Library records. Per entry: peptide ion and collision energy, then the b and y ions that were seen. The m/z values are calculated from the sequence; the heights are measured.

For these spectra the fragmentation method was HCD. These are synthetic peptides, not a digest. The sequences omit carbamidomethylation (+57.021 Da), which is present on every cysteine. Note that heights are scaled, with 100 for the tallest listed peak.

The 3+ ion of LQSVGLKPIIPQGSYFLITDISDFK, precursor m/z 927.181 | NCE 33
147.113 (17) y_1
242.150 (86) b_2
294.181 (57) y_2
329.182 (28) b_3
409.208 (24) y_3
496.240 (53) y_4
598.356 (16) b_6
609.324 (44) y_5
666.406 (5) b_13 2+
709.922 (5) b_14 2+
724.351 (33) y_6
726.451 (15) b_7
823.504 (10) b_8
825.399 (90) y_7
865.935 (50) y_15 2+
922.477 (6) y_16 2+
936.588 (27) b_9
938.483 (98) y_8
1049.672 (100) b_10
1051.567 (56) y_9
1198.635 (52) y_10
1269.696 (10) y_23 2+
1361.699 (16) y_11
1448.731 (10) y_12
1505.752 (26) y_13
1730.864 (21) y_15

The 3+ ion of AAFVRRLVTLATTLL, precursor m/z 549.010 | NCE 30
132.102 (40) y_1
143.081 (1) b_2
245.186 (19) y_2
273.163 (3) b_5 2+
507.814 (2) b_9 2+
564.356 (7) b_10 2+
599.875 (10) b_11 2+
650.398 (13) b_12 2+
700.922 (100) b_13 2+
701.421 (67) b_6
757.464 (68) b_14 2+

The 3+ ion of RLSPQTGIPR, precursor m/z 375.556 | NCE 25
136.589 (4) y_2 2+
175.119 (9) y_1
179.116 (1) b_3 2+
193.132 (1) y_3 2+
227.642 (3) b_4 2+
270.192 (11) b_2
272.172 (59) y_2
291.672 (4) b_5 2+
342.195 (3) b_6 2+
357.224 (100) b_3
384.722 (2) y_7 2+
385.256 (11) y_3
442.277 (67) y_4
454.277 (3) b_4
543.325 (79) y_5
582.336 (28) b_5
671.383 (3) y_6
683.383 (1) b_6
740.405 (5) b_7
768.436 (1) y_7
853.489 (1) b_8

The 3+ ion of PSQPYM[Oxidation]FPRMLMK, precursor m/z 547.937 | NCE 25
147.113 (13) y_1
185.092 (11) b_2
278.153 (2) y_2
313.151 (13) b_3
461.754 (2) y_7 2+
616.803 (3) y_9 2+
665.329 (100) y_10 2+
682.828 (6) b_11 2+
729.359 (13) y_11 2+
748.348 (6) b_12 2+
772.875 (34) y_12 2+
1329.652 (2) y_10
1495.689 (2) b_12

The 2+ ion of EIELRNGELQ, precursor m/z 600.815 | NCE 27
147.076 (100) y_1
243.134 (23) b_2
260.160 (52) y_2
372.177 (8) b_3
389.203 (1) y_3
446.225 (2) y_4
471.238 (6) b_8 2+
479.751 (2) y_8 2+
527.780 (3) b_9 2+
536.293 (2) y_9 2+
560.267 (4) y_5
641.362 (10) b_5
716.369 (22) y_6
755.405 (3) b_6
812.426 (14) b_7
829.453 (27) y_7
941.469 (74) b_8
958.495 (74) y_8
1054.553 (71) b_9
1071.579 (1) y_9

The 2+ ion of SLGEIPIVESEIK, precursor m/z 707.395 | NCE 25
147.113 (1) y_1
201.123 (11) b_2
258.145 (4) b_3
260.197 (1) y_2
387.187 (28) b_4
389.239 (1) y_3
457.763 (8) y_8 2+
476.271 (2) y_4
500.271 (16) b_5
514.305 (3) y_9 2+
597.324 (1) b_6
605.314 (2) y_5
607.337 (1) y_11 2+
663.879 (1) y_12 2+
704.383 (3) y_6
710.408 (1) b_7
809.477 (1) b_8
817.467 (2) y_7
914.519 (100) y_8
938.519 (1) b_9
1025.551 (1) b_10
1027.603 (11) y_9
1154.594 (1) b_11
1156.646 (2) y_10
1213.667 (20) y_11
1267.678 (1) b_12

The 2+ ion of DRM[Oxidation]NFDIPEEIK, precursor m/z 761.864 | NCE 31
147.113 (77) y_1
260.197 (86) y_2
272.135 (6) b_2
389.239 (22) y_3
398.158 (6) b_6 2+
419.171 (1) b_3
454.700 (4) b_7 2+
503.227 (6) b_8 2+
518.282 (6) y_4
533.214 (3) b_4
567.748 (3) b_9 2+
615.335 (100) y_5
632.269 (6) b_10 2+
680.282 (8) b_5
688.811 (1) b_11 2+
704.350 (27) y_11 2+
728.419 (50) y_6
795.309 (89) b_6
843.446 (5) y_7
908.393 (92) b_7
990.514 (2) y_8
1005.446 (1) b_8
1104.557 (2) y_9
1134.488 (14) b_9
1251.593 (1) y_10
1263.531 (41) b_10
1376.615 (11) b_11

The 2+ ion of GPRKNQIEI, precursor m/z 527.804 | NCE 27
132.102 (3) y_1
261.145 (10) y_2
277.164 (2) b_5 2+
311.183 (3) b_3
341.193 (12) b_6 2+
374.229 (3) y_3
397.735 (62) b_7 2+
462.257 (100) b_8 2+
553.320 (6) b_5
681.379 (17) b_6
744.425 (2) y_6
794.463 (37) b_7
923.506 (6) b_8